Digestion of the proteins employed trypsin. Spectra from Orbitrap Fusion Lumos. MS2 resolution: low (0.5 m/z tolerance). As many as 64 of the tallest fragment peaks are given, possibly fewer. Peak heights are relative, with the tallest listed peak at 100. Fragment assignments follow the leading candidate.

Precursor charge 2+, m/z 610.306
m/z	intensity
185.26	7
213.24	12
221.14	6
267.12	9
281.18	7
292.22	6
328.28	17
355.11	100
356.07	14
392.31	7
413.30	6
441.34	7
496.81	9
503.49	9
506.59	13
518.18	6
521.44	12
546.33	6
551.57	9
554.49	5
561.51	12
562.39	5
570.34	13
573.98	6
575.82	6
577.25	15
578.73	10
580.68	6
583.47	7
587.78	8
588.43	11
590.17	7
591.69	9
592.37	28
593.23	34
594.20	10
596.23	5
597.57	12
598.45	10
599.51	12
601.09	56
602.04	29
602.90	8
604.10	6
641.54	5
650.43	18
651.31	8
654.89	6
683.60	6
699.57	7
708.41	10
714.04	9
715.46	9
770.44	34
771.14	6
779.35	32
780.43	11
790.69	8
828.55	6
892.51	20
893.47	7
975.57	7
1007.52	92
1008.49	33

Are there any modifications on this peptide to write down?
None to report.

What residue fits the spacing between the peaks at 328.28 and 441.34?
They sit 113.06 apart, and that matches leucine or isoleucine (L/I) (residue mass 113.08).

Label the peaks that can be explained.
y4 (392.31) | y5 (521.44) | y6 (650.43) | y7 (779.35) | y8 (892.51) | y9 (1007.52) | b2 (213.24) | b3 (328.28) | b4 (441.34) | b5 (570.34) | b6 (699.57) | b7 (828.55) | a2 (185.26) | a4 (413.30) | precursor-H2O^2 (601.09) | y6 iso1 (651.31) | y7 iso1 (780.43) | y8 iso1 (893.47) | y9 iso1 (1008.49)

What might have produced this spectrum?
LVDLEEEGTSK - 0.99

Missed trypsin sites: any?
Missed cleavages: none.